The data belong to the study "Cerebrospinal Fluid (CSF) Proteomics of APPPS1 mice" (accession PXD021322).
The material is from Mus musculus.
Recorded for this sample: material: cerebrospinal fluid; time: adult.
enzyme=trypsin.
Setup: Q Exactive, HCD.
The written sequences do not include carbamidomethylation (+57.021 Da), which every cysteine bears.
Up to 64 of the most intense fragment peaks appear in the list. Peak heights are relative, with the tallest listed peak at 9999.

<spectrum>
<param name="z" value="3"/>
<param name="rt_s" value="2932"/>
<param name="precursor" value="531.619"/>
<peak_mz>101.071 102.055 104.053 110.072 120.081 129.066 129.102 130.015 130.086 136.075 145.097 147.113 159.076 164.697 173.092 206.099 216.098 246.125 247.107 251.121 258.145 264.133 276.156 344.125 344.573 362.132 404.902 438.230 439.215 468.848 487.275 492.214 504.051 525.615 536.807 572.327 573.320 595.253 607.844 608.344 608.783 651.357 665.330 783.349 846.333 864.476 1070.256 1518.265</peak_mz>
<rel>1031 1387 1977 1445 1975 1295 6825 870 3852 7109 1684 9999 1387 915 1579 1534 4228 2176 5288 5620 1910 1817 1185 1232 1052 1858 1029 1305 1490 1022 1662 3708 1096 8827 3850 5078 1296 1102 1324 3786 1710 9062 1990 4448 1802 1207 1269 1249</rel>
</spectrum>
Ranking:
  QYSAAVGRGESAGIVK 0.90
PTMs: none
Molecular formula: C68H113N21O23
Monoisotopic mass: 1591.8318 Da
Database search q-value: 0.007
Source protein: Inter alpha-trypsin inhibitor, heavy chain 4 (Itih4, A6X935)
Species: Mus musculus
Measured neutral mass: 1591.835 Da
What each peak is: a1 101.071; immonium E 102.055; int(AG) 129.066; y1-18 129.102; y1-17 130.086; immonium Y 136.075; y1 147.113; int(SA) 159.076; int(SAG) 216.098; a2 264.133; b3-17 362.132; y10(2+) 487.275; parent-18(3+) 525.615; y11(2+) 536.807; y12(2+) 572.327; y13(2+) 607.844; b13-18(2+) 608.783; y14(2+) 651.357; b14-18(2+) 665.330